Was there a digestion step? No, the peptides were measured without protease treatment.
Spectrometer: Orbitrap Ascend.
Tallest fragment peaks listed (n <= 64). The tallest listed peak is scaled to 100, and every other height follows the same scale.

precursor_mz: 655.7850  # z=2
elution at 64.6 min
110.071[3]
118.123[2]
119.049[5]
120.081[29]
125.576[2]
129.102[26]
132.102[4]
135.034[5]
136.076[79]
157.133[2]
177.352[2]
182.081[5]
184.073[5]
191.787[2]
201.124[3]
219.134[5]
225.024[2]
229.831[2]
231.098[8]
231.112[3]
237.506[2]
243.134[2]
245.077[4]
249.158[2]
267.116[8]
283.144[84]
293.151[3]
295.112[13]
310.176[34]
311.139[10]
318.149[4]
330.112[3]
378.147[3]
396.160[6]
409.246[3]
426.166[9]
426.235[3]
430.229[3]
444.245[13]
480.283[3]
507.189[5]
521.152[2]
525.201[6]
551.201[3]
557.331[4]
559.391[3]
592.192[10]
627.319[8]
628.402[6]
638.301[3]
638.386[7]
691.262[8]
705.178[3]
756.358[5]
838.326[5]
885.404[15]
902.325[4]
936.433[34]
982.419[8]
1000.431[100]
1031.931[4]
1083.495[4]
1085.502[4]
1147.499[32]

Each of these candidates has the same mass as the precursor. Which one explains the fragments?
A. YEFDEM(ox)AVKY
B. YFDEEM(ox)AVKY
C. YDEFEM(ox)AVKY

YFDEEM(ox)AVKY, labeled B. b and y ions matched: 8 for A, 12 for B and 8 for C.

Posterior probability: 0.99
Interpreted peaks: 1000.431 y8, 283.144 a2, 136.076 imm Y, 936.433 y8-CH4SO, 310.176 y2, 1147.499 y9, 120.081 imm F, 885.404 y7, 311.139 b2, 426.166 b3, 627.319 y5, 982.419 y8-H2O, 838.326 b7-CH4SO, 182.081 y1, 756.358 y6, 902.325 b7, 1083.495 y9-CH4SO, 318.149 internal M(ox)AV, 245.077 internal DE, 480.283 y4, 409.246 y3, 293.151 y2-NH3, 521.152 internal DEEM(ox)